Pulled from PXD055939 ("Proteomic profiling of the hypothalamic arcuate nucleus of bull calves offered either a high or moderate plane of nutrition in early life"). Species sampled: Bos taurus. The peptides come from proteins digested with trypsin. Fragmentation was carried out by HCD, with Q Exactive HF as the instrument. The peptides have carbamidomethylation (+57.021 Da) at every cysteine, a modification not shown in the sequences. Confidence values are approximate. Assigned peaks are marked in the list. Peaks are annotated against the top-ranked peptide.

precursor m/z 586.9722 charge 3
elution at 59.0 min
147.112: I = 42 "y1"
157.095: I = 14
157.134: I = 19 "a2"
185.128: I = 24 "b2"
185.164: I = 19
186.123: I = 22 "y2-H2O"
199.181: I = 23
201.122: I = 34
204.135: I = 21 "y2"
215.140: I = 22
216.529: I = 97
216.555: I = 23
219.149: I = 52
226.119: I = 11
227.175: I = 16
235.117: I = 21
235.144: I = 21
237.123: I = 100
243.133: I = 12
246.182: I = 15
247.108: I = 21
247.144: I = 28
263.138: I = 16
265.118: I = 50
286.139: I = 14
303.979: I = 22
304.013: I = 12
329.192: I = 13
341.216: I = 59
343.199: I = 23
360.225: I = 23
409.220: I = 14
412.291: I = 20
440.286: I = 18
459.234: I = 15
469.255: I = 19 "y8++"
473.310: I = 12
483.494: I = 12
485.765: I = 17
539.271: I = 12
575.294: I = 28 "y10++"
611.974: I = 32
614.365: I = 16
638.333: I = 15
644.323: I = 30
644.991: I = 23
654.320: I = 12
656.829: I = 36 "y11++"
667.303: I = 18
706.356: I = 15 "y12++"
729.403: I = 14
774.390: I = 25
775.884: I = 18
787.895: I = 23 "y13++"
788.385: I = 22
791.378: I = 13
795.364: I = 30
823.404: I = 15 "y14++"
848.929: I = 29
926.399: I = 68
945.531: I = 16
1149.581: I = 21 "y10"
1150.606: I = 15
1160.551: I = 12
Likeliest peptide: IAYVYPDERTALYGK
How sure: confident
Modified residues: none; Monoisotopic mass: 1757.8988 Da; Mass error: -2.3 ppm; Cleavages seen: 8 of 14; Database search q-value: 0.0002; Measured neutral mass: 1757.895 Da; Order not fixed by the main ion series: P6-D7, E8-Y13